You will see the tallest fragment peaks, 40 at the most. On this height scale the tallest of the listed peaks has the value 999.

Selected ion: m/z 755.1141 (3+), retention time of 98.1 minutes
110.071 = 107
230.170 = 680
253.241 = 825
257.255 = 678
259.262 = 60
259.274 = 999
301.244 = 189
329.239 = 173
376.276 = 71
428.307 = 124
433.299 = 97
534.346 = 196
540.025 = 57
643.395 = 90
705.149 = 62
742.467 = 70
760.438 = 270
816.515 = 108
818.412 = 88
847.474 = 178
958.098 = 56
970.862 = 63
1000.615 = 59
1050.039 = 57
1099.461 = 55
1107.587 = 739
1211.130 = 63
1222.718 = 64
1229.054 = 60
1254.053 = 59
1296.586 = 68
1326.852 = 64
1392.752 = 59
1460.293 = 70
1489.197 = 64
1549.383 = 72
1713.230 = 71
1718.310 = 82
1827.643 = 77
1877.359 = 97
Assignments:
y1	376.28
y2	433.30
y3	534.35
y5	760.44
y6	847.47
y8	1107.59
b1	329.24
b2	428.31
b4	643.40
b5	742.47
a1	301.24
whole tag	230.17
Sequence: [TMT6plex]-VVTNVGK[TMT6plex]PYSPETGK[TMT6plex] 0.99
Chemical formula: C94[13C]12H174N21[15N]3O29
Calculated mass: 2262.3192 Da
Share of listed intensity explained: 40%
Organism: Mytilus galloprovincialis
Neutral mass: 2262.320 Da
Stretches of unproven order: T3-N4, G6-K7, P8-Y9, P11-E12

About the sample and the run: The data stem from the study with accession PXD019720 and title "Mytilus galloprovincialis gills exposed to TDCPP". Derived from Mytilus galloprovincialis. Peptides were produced with trypsin as the protease. Instrument: LTQ Orbitrap Elite.